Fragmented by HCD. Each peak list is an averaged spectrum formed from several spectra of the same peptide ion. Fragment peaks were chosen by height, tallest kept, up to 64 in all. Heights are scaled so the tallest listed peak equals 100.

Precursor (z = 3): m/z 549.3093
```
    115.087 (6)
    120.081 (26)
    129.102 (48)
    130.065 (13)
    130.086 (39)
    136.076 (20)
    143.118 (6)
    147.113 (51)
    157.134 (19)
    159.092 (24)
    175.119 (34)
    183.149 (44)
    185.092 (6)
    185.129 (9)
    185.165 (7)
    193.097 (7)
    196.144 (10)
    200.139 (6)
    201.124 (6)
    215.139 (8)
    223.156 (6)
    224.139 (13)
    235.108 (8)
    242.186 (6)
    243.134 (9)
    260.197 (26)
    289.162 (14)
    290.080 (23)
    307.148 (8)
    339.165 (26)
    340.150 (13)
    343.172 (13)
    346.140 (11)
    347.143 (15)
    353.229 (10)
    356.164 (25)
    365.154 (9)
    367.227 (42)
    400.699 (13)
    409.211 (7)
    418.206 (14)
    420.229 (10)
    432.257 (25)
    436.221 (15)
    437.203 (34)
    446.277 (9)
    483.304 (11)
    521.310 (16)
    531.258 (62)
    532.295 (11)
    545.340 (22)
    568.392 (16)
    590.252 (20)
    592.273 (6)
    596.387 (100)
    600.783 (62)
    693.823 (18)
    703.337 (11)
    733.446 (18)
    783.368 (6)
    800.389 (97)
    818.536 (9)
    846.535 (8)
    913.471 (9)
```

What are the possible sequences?
RAVGVLHLPLGDENR (firm)

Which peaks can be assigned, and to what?
175.119 (y1); 289.162 (y2); 367.227 (b7²⁺); 400.699 (y7²⁺); 418.206 (y3); 483.304 (b5); 568.392 (a6); 590.252 (y5); 596.387 (b6); 703.337 (y6); 733.446 (b7); 783.368 (y7-NH3); 800.389 (y7); 818.536 (a8); 846.535 (b8); 913.471 (y8)